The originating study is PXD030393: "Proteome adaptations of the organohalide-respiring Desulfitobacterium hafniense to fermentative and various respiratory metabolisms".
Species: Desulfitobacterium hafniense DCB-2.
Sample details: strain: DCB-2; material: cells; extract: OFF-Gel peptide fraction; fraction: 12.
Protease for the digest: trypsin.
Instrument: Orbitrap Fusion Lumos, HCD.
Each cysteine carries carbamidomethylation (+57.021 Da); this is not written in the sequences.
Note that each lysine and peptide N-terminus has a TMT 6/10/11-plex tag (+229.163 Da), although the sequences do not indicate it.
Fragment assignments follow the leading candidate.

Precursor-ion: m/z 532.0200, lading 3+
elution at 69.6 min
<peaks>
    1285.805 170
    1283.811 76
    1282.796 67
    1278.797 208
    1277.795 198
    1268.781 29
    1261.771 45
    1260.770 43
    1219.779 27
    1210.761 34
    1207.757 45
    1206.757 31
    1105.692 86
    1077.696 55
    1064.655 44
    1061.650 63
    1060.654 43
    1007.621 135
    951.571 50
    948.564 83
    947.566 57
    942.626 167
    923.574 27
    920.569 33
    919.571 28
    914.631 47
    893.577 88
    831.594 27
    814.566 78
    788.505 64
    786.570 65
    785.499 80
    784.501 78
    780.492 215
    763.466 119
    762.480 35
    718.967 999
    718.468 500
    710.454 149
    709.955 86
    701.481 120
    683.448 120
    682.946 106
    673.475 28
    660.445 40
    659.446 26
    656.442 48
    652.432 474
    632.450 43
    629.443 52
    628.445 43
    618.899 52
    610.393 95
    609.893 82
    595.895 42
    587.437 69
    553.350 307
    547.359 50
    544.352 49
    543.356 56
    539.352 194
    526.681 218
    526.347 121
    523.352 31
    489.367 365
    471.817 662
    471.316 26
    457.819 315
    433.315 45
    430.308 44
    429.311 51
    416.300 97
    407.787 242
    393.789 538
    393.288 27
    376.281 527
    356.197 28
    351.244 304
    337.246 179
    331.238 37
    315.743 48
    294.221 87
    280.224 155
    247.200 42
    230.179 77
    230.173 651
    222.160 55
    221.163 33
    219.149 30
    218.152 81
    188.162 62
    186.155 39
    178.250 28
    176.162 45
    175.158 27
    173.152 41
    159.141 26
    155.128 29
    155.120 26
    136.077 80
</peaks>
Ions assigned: 376.281 -> y1+ +K; 489.367 -> y2+ +I; 652.432 -> y3+ +Y; 780.492 -> y4+ +Q; 893.577 -> y5+ +L; 1007.621 -> y6+ +N; 587.437 -> b1+ +K; 294.221 -> b1++; 701.481 -> b2+ +N; 351.244 -> b2++; 814.566 -> b3+ +L; 407.787 -> b3++; 942.626 -> b4+ +Q; 471.817 -> b4++; 1105.692 -> b5+ +Y; 553.350 -> b5++; 609.893 -> b6++ +I; 762.480 -> y4-H2O+; 763.466 -> y4-NH3+; 786.570 -> a3+; 914.631 -> a4+; 1077.696 -> a5+; 526.347 -> p-NH3+++; 356.197 -> internal NLQ; 136.077 -> imm. Y; 230.173 -> cleaved tag; 526.681 -> p-NH3+++ isotope; 610.393 -> b6++ isotope
Assignment: KNLQYIK - very high, 99%
Modified residues: only the fixed ones | Chemical formula: C66[13C]12H131N14[15N]3O17 | Calculated mass: 1593.0222 Da | Mass error: +10.0 ppm | Matched intensity: 46% | Bonds covered: 6 of 6 | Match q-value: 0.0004 | From protein: Acetyl-CoA carboxylase, biotin carboxyl carrier protein (Dhaf_3508, B8FQ65) | Position in protein: 543-549 | Neutral mass: 1593.038 Da | Order not shown by the fragments: none